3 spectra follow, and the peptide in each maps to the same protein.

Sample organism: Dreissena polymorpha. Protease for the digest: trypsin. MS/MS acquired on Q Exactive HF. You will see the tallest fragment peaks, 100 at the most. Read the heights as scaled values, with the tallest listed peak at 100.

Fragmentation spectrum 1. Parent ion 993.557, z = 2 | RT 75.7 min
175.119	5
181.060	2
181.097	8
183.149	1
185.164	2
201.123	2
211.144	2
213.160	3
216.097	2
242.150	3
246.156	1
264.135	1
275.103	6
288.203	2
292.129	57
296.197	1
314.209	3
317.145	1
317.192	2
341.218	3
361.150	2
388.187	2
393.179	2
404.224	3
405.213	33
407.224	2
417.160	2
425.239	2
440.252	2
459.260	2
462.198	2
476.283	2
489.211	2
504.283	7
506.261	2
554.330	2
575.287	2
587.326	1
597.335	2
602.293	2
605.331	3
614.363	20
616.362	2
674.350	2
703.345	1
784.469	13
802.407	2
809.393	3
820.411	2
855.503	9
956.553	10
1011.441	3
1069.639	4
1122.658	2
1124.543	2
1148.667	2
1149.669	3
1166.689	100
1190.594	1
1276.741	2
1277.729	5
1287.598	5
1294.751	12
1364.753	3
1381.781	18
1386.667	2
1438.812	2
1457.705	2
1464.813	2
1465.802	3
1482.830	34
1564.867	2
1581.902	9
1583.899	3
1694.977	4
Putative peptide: YQLVTSQPLTAGLPLSAAR 99%
Ion assignments: y1 at 175.119, y2 at 246.156, y3 at 317.192, y4 at 404.224, y6 at 614.363, y8 at 784.469, y9 at 855.503, y10 at 956.553, y11 at 1069.639, y12 at 1166.689, y13 at 1294.751, y14 at 1381.781, y15 at 1482.830, y16 at 1581.902, y17 at 1694.977, b2 at 292.129, b3 at 405.213, b4 at 504.283, b5 at 605.331, y6-17 at 597.335, y12-17 at 1149.669, y13-18 at 1276.741, y13-17 at 1277.729, y14-17 at 1364.753, y15-18 at 1464.813, y15-17 at 1465.802, b2-17 at 275.103, b3-17 at 388.187, b5-18 at 587.326, b6-18 at 674.350, b7-18 at 802.407, b15-18 at 1564.867, a2 at 264.135, PL-28 internal at 183.149, LV-28 internal at 185.164, VT internal at 201.123, PL internal at 211.144, LV internal at 213.160, SQ internal at 216.097, QL internal at 242.150, LVT-18 internal at 296.197, LVT internal at 314.209, TSQ internal at 317.145, QLV internal at 341.218, QPLT internal at 440.252

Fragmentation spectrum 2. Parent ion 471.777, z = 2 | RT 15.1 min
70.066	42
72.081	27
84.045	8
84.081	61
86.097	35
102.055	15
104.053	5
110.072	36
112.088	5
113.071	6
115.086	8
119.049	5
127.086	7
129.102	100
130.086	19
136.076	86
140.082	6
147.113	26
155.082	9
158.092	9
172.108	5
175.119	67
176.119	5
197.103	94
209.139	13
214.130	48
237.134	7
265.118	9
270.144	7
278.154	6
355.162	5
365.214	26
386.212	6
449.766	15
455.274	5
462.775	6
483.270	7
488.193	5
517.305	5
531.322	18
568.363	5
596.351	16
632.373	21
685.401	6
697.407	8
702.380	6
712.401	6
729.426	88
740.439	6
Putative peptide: GRPTALTAR 99%
Ion assignments: y1 at 175.119, y5 at 531.322, y6 at 632.373, y7 at 729.426, y7^2 at 365.214, b2 at 214.130, b5 at 483.270, b6 at 596.351, y1-17 at 158.092, y7-17 at 712.401, b2-17 at 197.103, a5 at 455.274, parent-18^2 at 462.775, PTA internal at 270.144, imm(P) at 70.066, imm(L/I) at 86.097, imm(R-17) at 112.088

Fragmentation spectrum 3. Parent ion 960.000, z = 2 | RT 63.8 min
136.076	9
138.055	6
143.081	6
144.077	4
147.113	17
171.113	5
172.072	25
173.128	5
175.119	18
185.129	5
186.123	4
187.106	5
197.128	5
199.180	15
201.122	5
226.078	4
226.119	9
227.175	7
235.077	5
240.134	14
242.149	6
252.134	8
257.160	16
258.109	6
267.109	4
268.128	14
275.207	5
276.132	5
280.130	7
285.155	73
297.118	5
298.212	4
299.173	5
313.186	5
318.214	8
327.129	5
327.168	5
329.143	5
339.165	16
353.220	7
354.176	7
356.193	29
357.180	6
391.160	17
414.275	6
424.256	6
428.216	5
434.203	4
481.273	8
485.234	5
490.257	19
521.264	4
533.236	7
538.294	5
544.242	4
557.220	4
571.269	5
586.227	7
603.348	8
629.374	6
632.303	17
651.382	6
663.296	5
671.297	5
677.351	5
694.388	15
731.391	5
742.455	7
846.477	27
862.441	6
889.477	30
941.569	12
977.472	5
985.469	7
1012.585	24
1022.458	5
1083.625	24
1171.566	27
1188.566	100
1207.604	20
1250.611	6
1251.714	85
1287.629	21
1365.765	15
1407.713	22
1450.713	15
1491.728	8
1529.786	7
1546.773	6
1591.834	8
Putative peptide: GVSM[+15.9949]YNPAAAAQLQAAALR 90%
Ion assignments: y1 at 175.119, y6 at 629.374, y7 at 742.455, y10 at 1012.585, y11 at 1083.625, y13 at 1251.714, y14 at 1365.765, b4 at 391.160, b3-18 at 226.119, b4-64 at 327.168, b11-64 at 985.469, PAA internal at 240.134, AAAA internal at 285.155, AQL internal at 313.186, NPAA internal at 354.176, imm(Y) at 136.076
Likely co-fragmented peptide: AAVDAGFVPNDMQIGQTGK (2+), giving b2 at 143.081, y1 at 147.113, b3 at 242.149, b5 at 428.216, b6 at 485.234, y6 at 603.348, b7 at 632.303, y8 at 862.441, y9 at 977.472, y11 at 1188.566, y12 at 1287.629, y14 at 1491.728

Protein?
RRM domain-containing protein (DPMN_181883, A0A9D4DEH4).

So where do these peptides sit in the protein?
GRPTALTAR (226-234), GVSMYNPAAAAQLQAAALR (235-253), YQLVTSQPLTAGLPLSAAR (289-307).

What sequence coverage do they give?
47 of 363 residues, which is 13%.